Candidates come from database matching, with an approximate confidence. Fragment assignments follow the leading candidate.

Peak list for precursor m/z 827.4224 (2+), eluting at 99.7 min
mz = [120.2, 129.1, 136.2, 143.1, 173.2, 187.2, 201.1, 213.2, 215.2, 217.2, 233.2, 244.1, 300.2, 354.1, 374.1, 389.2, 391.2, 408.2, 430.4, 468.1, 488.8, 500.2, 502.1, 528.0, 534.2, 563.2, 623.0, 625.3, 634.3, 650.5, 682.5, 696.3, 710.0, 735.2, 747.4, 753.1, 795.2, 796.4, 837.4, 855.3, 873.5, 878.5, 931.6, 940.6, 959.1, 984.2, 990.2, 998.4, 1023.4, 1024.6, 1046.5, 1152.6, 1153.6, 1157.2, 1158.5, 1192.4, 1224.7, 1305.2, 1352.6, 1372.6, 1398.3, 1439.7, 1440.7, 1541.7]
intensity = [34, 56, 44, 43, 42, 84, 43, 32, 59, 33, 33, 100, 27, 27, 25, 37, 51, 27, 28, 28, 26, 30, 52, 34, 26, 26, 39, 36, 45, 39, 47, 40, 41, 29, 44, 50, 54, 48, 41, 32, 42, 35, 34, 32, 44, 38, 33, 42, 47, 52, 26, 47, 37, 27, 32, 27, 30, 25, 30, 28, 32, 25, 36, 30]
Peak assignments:
mz,ion
244.1,y2
391.2,y3
625.3,y5
696.3,y6
795.2,y7
1023.4,y9
1152.6,y10
1352.6,y12
1439.7,y13
215.2,b2
502.1,b5
129.1,y1-H2O
374.1,y3-NH3
187.2,a2
120.2,F immonium
1153.6,y10 isotope
Interpretation: ITSEAEDLVASFFPK
Estimated probability: 99%
Mods: none
Error: +0.3 ppm
Backbone bonds with an ion: 9 of 14
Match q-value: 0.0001
Precursor neutral mass: 1652.830 Da
Order taken from the database: I1-T2, E4-A5, D7-L8, S11-F12, P14-K15

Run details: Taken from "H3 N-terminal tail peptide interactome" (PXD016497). Organism: Xenopus laevis. Experimental condition: material: egg extract; extract: biotinylated H3.3 N-terminal tail peptide pull-down, streptavidin beads. The enzyme used for digestion was trypsin. Acquired on Orbitrap Fusion with HCD. Fragment m/z values are accurate only to about 0.5.